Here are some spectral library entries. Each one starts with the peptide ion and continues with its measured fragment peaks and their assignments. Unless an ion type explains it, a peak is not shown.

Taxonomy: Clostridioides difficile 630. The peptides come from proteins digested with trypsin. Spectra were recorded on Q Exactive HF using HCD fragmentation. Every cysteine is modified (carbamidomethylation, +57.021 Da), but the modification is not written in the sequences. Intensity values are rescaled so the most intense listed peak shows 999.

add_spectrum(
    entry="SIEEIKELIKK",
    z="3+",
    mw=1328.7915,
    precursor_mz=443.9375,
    ms2=[(129.102,450,"y1-H2O+"),(130.086,122,"y1-NH3+"),(147.113,162,"y1+"),(173.129,999,"a2+"),(201.123,105,"b2+"),(215.139,33,"internal IE-CO"),(231.097,54,"internal EE-CO"),(241.082,38,"internal EE-H2O"),(242.188,46,"internal IK"),(243.134,31,"internal IE"),(257.197,26,"y2-H2O+"),(259.093,90,"internal EE"),(275.208,91,"y2+"),(356.219,11,"internal ELI"),(371.231,34,"internal EIK"),(372.179,21,"internal IEE"),(379.760,26,"y6++"),(388.292,31,"y3+"),(436.303,62,"y7++"),(484.313,57,"internal IKEL"),(491.820,41,"y8-H2O++"),(500.823,11,"y8++"),(501.379,49,"y4+"),(556.341,205,"y9-H2O++"),(565.346,205,"y9++"),(612.411,36,"y5-H2O+"),(621.885,13,"y10++"),(630.419,105,"y5+"),(758.514,91,"y6+"),(871.600,50,"y7+")]
)
ID confidence: 99%

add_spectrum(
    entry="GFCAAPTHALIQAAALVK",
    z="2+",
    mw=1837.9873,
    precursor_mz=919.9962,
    ms2=[(110.071,213,"H immonium"),(120.081,301,"F immonium"),(129.102,827,"y1-H2O+"),(130.086,339,"y1-NH3+"),(133.043,286,"C(cam) immonium"),(147.113,833,"y1+"),(232.074,188,"internal CA"),(240.135,186,"internal AAP"),(246.182,514,"y2+"),(359.265,187,"y3+"),(365.128,701,"b3+"),(436.165,317,"b4+"),(572.377,141,"y6+"),(666.902,210,"y13++"),(669.839,290,"b13++"),(670.337,315,"b13++ 13C"),(705.360,220,"b14++"),(813.512,146,"y8+"),(926.600,212,"y9+"),(997.639,289,"y10+"),(1134.696,251,"y11+"),(1139.566,238,"b11+"),(1332.801,999,"y13+"),(1409.691,214,"b14+"),(1480.736,184,"b15+")]
)
ID confidence: 99%